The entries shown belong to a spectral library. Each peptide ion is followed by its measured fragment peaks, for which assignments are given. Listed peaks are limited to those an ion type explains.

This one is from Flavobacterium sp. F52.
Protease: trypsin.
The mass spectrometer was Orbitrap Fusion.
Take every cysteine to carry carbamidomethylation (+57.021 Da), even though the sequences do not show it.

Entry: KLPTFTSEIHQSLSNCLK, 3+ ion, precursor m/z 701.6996
242.190 10 b2
543.770 18 y9++
577.804 7 b10++
600.312 15 y10++
621.305 95 y5
641.842 13 b11++
659.000 21 y17+++
685.350 4 b12++
696.026 22 precursor-NH3+++
758.870 14 y13++
759.374 14 y13++ 13C
776.409 5 b14-H2O++
821.417 19 y7
832.405 29 y14++
882.931 13 y15++
922.952 13 y16-NH3++
931.455 100 y16++
978.996 6 b17++
987.991 15 y17++
1017.551 4 b9
Conf.: 99%

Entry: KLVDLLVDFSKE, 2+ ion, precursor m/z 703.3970
242.188 13 b2
276.156 29 y2
341.253 42 b3
363.189 26 y3
439.251 19 b4-NH3
456.280 40 b4
492.240 22 y4-H2O
510.252 51 y4
569.364 44 b5
625.279 48 y5
629.871 17 b11++
639.360 16 y11++
682.444 54 b6
694.391 32 precursor-H2O++
694.888 100 precursor-NH3++
724.344 48 y6
781.515 44 b7
837.430 42 y7
896.544 87 b8
950.518 43 y8
1043.613 26 b9
1065.552 25 y9
1130.639 35 b10
1164.613 26 y10
1165.610 30 y10 13C
Conf.: 99%

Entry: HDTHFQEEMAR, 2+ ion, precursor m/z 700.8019
253.094 52 b2
354.140 23 b3
491.201 11 b4
506.235 21 y4
574.764 25 y9++
610.276 16 a5
632.272 77 y10++
632.774 86 y10++ 13C
638.272 20 b5
691.800 86 precursor-H2O++
692.294 100 precursor-NH3++
763.339 44 y6
910.410 48 y7
1047.466 24 y8
1048.470 24 y8 13C
1148.512 39 y9
1263.536 15 y10
Conf.: 99%

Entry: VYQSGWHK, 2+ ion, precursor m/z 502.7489
235.144 15 a2
263.139 6 b2
266.161 14 y2-H2O
284.173 20 y2
292.129 8 internal-YQ
363.171 17 y6-NH3++
444.700 5 y7-NH3++
452.237 13 y3-H2O
453.216 16 y7++
468.199 9 internal-SGWH
527.271 24 y4
596.293 4 y5-H2O
614.302 92 y5
724.350 32 y6-H2O
725.336 93 y6-NH3
742.362 100 y6
887.414 6 y7-H2O
905.421 60 y7
Conf.: 99%

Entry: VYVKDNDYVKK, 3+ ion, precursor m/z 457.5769
235.146 13 a2
451.907 10 precursor-NH3+++
505.263 24 y8++
546.293 10 y9-NH3++
546.792 11 y9-NH3++ 13C
554.799 72 y9++
604.312 7 b10-NH3++
604.810 7 b10-NH3++ 13C
627.828 11 y10-NH3++
636.331 100 y10++
766.400 8 y6
881.434 28 y7
Conf.: 90%